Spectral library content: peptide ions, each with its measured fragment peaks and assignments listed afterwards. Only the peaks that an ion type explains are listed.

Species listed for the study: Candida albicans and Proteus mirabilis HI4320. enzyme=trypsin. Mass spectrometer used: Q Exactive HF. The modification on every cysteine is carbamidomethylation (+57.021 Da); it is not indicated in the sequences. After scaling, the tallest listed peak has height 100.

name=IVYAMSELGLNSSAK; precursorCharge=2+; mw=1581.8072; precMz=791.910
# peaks
129.102 <19> [y_1-H2O]
130.087 <17> [y_1-NH3]
136.076 <98> [Y immonium]
147.113 <31> [y_1]
185.165 <100> [a_2]
213.160 <82> [b_2]
334.178 <11> [VYA internal]
376.223 <24> [b_3]
392.215 <23> [y_4]
506.256 <28> [y_5]
619.337 <12> [y_6]
676.363 <48> [y_7]
789.451 <36> [y_8]
918.484 <13> [y_9]
1005.510 <39> [y_10]
1136.561 <11> [y_11]
1207.606 <13> [y_12]
1370.657 <13> [y_13]
Chance of being right: 99%

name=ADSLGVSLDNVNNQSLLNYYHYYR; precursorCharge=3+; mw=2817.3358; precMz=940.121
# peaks
136.076 <21> [Y immonium]
175.118 <65> [y_1]
187.071 <71> [b_2]
240.134 <18> [SLG-H2O internal]
256.092 <91> [b_3-H2O]
258.144 <44> [SLG internal]
274.103 <100> [b_3]
298.139 <32> [DSL-H2O internal]
316.149 <31> [DSL internal]
328.160 <82> [NVN internal]
338.182 <53> [y_2]
343.161 <28> [LDN internal]
369.176 <21> [b_4-H2O]
373.170 <20> [DSLG internal]
501.246 <74> [y_3]
638.302 <67> [y_4]
801.361 <52> [y_5]
964.426 <46> [y_6]
1078.467 <55> [y_7]
1191.558 <40> [y_8]
1304.633 <34> [y_9]
1391.656 <34> [y_10]
1392.669 <38> [y_10 M+1]
1747.793 <23> [y_13]
1748.804 <39> [y_13 M+1]
Chance of being right: 99%

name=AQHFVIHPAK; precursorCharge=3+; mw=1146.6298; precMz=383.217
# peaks
120.081 <95> [F immonium]
129.102 <100> [y_1-H2O]
130.086 <62> [y_1-NH3]
147.113 <65> [y_1]
183.076 <14> [b_2-NH3]
200.102 <8> [b_2]
200.139 <10> [y_2-H2O]
201.125 <7> [y_2-NH3]
218.150 <43> [y_2]
315.203 <64> [y_3]
319.151 <7> [b_3-H2O]
337.161 <16> [b_3]
350.218 <11> [VIH internal]
434.250 <14> [y_4-H2O]
484.229 <13> [b_4]
497.290 <16> [HFVI internal]
583.302 <9> [b_5]
Chance of being right: 99%